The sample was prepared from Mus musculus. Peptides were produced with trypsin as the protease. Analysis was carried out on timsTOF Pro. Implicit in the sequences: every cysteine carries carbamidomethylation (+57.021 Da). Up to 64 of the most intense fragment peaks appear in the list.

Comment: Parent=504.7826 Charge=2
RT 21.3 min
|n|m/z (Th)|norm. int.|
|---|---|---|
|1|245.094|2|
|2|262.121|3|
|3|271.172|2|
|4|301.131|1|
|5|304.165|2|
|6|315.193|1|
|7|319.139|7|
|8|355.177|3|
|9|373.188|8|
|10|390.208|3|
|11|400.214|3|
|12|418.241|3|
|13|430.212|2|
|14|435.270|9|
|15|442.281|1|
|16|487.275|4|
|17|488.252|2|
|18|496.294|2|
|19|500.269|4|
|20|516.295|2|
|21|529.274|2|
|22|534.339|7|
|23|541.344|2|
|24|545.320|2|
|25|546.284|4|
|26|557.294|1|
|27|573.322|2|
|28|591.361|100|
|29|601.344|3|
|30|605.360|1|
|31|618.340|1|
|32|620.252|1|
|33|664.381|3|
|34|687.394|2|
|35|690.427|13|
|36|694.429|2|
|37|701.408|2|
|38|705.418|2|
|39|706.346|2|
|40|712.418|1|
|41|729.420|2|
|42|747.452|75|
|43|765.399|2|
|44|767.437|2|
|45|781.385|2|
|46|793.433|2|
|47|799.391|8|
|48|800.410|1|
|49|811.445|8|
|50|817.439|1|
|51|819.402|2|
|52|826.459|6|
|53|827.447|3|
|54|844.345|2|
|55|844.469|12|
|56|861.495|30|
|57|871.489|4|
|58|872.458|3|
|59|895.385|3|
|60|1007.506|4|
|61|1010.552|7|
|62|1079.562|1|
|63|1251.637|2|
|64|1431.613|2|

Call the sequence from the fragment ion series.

The precursor has m/z 504.7826 and charge 2+, which gives a neutral mass of 1007.551 Da.

Here is the y series, read from the C-terminus and starting from water plus a proton (19.018):
y 435.270: +416.252 = a stretch of undetermined residues
y 534.339: +99.069 = V
y 591.361: +57.022 = G
y 690.427: +99.066 = V
y 747.452: +57.025 = G
y 861.495: +114.043 = N
Gap between the last y ion and the whole peptide (MH+): 147.06 = F

From the N-terminus, the b series, with one proton (1.007) as its origin:
b2 262.121: +261.114 = a gap that could be F + N
b3 319.139: +57.018 = G

Together the steps give FNGVGV{416.252}, with each open stretch written as its mass.

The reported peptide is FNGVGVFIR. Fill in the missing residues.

416.252 Da is FIR, whose residues add up to 416.254.
Calculated mass 1007.555 Da; observed 1007.551 Da.

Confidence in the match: 99%
Annotated peaks:
435.270  y3
534.339  y4
591.361  y5
690.427  y6
747.452  y7
861.495  y8
262.121  b2
319.139  b3
271.172  y2-NH3
418.241  y3-NH3
844.469  y8-NH3
245.094  b2-NH3
301.131  b3-H2O
304.165  internal GVF